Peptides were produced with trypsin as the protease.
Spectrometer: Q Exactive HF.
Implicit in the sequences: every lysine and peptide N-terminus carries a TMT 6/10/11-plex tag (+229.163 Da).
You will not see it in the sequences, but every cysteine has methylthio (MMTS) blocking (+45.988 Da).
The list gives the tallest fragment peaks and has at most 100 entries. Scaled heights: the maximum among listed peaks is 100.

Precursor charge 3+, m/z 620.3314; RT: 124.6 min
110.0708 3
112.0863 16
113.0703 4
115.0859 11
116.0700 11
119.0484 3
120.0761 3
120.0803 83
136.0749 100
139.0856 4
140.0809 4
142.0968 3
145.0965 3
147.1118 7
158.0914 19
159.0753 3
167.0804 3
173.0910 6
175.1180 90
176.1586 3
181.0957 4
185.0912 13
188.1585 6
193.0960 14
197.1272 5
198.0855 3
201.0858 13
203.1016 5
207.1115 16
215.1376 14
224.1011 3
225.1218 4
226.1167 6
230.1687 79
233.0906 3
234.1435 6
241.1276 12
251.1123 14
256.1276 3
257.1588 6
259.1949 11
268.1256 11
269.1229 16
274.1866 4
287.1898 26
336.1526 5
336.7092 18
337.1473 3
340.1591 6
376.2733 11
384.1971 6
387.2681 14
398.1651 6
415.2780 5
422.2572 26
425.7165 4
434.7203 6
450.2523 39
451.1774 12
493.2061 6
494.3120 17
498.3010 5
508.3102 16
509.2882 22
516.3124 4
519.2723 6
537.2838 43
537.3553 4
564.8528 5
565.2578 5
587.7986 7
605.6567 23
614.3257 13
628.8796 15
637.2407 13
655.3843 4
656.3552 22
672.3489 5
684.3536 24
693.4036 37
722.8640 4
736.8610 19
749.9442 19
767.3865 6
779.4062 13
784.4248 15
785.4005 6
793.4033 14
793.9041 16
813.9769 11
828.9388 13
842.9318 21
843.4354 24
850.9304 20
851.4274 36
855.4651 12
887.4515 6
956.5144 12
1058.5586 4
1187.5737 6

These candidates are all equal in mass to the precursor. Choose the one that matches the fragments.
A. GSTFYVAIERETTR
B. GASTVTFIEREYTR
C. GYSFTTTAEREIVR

Final answer: C, GYSFTTTAEREIVR. The counts of b and y ions that match are 4 for A, 3 for B and 14 for C.

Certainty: almost certain
Fragment matches:
112.0863	imm(R-NH3)
120.0803	imm(F)
136.0749	imm(Y)
145.0965	int TA-CO
158.0914	y1-NH3
173.0910	int TA
175.1180	y1
185.0912	int TT-H2O
201.0858	int AE
203.1016	int TT
230.1687	tag ion
257.1588	y2-NH3
259.1949	a1
274.1866	y2
287.1898	b1
336.1526	int SFT
336.7092	y5²⁺
387.2681	y3
422.2572	a2
450.2523	b2
498.3010	y4-H2O
509.2882	a3
516.3124	y4
519.2723	b3-H2O
537.2838	b3
614.3257	prec-H2O³⁺
655.3843	y5-NH3
656.3552	a4
684.3536	b4
736.8610	b11²⁺
767.3865	b5-H2O
784.4248	y6-NH3
785.4005	b5
793.4033	b12²⁺
793.9041	b12²⁺ isotope
842.9318	b13²⁺
843.4354	b13²⁺ isotope
855.4651	y7-NH3
956.5144	y8-NH3
1187.5737	b9